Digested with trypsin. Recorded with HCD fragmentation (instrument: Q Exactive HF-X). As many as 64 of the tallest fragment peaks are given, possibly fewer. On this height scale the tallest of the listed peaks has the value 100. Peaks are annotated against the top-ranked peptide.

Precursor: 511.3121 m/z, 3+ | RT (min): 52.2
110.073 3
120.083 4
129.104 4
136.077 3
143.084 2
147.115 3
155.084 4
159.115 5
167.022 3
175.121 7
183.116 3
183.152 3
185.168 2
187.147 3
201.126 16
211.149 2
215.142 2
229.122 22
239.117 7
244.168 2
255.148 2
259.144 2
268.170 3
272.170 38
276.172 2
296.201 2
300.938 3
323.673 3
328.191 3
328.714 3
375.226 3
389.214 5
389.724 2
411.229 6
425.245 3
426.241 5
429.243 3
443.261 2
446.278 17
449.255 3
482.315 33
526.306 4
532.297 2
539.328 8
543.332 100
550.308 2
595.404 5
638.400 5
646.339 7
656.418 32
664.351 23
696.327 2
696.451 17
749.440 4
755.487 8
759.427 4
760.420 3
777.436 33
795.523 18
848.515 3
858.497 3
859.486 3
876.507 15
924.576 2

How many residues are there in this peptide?
14 amino acid residues.

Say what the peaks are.
mz,ion
175.121,y1+
276.172,y2+
446.278,y4+
543.332,y5+
272.170,y5++
656.418,y6+
328.714,y6++
755.487,y7+
239.117,b2+
449.255,b4+
550.308,b5+
664.351,b6+
777.436,b7+
876.507,b8+
259.144,y2-NH3+
526.306,y5-NH3+
532.297,b5-H2O+
646.339,b6-H2O+
323.673,b6-H2O++
759.427,b7-H2O+
858.497,b8-H2O+
859.486,b8-NH3+
749.440,a7+
848.515,a8+
155.084,int. PG
183.152,int. PL-CO
187.147,int. LT-CO
211.149,int. PL
215.142,int. LT
268.170,int. LPG
426.241,int. PLTN
539.328,int. PLTNL
638.400,int. PLTNLV
110.073,imm(H)

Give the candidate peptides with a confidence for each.
THPLTNLVLPGITR, probability 99%

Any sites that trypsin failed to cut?
No, none.

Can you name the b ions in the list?
b2, b4, b5, b6, b7 and b8.

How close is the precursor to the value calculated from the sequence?
The calculated m/z equals 511.3033; accordingly, the error equals +17.1 ppm.

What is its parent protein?
D-alanine aminotransferase (dat, A0A1D2L7U6, Brochothrix thermosphacta), residues 193 to 206.